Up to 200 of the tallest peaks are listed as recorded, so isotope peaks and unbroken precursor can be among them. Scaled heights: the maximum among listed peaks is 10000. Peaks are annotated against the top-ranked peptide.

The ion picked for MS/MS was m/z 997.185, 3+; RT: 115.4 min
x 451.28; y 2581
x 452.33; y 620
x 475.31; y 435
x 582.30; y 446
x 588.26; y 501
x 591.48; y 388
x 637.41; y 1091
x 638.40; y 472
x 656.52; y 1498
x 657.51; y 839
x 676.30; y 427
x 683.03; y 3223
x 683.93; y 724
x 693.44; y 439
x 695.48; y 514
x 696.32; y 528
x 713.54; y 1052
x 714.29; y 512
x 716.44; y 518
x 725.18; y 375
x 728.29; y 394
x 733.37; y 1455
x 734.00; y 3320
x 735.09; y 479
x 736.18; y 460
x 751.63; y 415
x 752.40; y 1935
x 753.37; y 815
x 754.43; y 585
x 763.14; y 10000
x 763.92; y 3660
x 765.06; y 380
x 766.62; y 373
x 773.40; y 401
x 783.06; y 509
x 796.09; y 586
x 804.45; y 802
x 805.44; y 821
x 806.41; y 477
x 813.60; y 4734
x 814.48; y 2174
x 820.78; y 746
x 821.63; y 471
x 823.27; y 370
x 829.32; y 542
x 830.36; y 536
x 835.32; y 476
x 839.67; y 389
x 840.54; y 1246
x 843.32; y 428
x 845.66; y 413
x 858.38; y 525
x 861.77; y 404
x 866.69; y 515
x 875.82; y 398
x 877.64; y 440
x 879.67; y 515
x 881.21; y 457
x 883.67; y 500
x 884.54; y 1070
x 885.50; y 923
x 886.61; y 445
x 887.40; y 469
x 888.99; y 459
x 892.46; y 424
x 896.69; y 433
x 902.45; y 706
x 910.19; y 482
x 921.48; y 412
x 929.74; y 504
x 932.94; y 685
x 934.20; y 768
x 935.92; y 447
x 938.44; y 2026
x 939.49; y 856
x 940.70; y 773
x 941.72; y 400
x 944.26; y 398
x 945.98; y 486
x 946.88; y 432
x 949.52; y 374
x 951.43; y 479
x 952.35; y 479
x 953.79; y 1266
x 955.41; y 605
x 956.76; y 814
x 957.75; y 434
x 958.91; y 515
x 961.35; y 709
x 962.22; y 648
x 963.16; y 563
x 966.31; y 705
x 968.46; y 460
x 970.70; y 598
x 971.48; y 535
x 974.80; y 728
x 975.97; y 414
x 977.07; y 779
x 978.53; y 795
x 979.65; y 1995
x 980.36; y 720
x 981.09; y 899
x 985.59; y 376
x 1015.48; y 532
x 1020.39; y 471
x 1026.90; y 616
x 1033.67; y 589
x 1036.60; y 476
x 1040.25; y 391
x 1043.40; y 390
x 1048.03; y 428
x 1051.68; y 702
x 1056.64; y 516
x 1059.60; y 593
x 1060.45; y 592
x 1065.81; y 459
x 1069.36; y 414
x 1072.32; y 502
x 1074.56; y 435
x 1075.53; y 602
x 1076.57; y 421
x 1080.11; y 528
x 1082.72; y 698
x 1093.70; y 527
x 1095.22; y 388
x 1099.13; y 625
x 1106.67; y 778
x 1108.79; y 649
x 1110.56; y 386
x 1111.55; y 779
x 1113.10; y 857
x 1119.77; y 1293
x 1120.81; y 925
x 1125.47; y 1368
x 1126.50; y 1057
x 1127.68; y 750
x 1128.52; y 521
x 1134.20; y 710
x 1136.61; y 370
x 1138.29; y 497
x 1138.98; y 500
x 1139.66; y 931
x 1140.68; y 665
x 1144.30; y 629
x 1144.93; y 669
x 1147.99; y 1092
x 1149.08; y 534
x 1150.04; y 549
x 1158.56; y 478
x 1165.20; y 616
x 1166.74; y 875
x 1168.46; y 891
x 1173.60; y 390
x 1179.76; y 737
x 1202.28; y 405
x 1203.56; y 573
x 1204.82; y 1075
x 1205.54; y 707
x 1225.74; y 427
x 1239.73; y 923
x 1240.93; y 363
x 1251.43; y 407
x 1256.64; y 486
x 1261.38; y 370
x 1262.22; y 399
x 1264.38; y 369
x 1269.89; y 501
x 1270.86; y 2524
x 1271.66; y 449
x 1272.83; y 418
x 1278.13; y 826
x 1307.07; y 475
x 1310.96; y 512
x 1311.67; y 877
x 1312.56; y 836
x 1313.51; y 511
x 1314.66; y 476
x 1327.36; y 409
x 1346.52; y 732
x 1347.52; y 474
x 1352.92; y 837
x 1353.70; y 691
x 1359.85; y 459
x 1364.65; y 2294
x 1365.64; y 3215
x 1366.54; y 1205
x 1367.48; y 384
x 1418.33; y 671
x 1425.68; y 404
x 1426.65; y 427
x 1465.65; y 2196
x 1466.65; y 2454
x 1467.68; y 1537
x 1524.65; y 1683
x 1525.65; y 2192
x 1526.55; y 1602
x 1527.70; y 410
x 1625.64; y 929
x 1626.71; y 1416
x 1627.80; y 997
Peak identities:
y1 451.28
y1 iso1 452.33
b2 475.31
b3 588.26
y2 637.41
y2 iso1 638.40
y8 2+ 683.03
b9 2+ 713.54
b4 716.44
y9 2+ 733.37
y3 752.40
y3 iso1 753.37
b10 2+ 763.14
b11-H2O 2+ 804.45
b11 2+ 813.60
y4 938.44
y4 iso1 939.49
b16 2+ 1119.77
b7 1125.47
b7 iso1 1126.50
b8 1311.67
b8 iso1 1312.56
y8 1364.65
b9 1425.68
b9 iso1 1426.65
y9 1465.65
y9 iso1 1466.65
b10 1524.65
b11 1625.64
Plausible peptides:
1. (tmtpro)-GILQYDMWNVTPTDLWDWK(tmtpro), probability 99%
PTMs: a TMTpro tag on the N-terminus and a TMTpro tag on K19
Molecular formula: C128[13C]14H207N27[15N]4O37S
Calculated monoisotopic mass: 2988.5341 Da
Explained intensity: 30%
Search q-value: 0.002
Protein: Ribonucleoside-diphosphate reductase large subunit (RRM1, P23921)
Location: 564-582
Protein's organism: Homo sapiens
Measured neutral mass: 2988.533 Da

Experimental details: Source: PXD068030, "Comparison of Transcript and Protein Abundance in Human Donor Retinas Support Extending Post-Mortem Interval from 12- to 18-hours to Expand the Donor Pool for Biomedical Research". The sample was taken from Homo sapiens. The sample: material: retina (macular punch inferior to fovea); mixed in multiplex: post-mortem interval 12 h and 18 h, 7 donors; fraction: high pH fraction 34% acetonitrile. Peptides were generated by digestion with trypsin. Recorded with CID fragmentation (instrument: Orbitrap Eclipse). Low-resolution MS/MS; allow 0.5 m/z on fragment masses.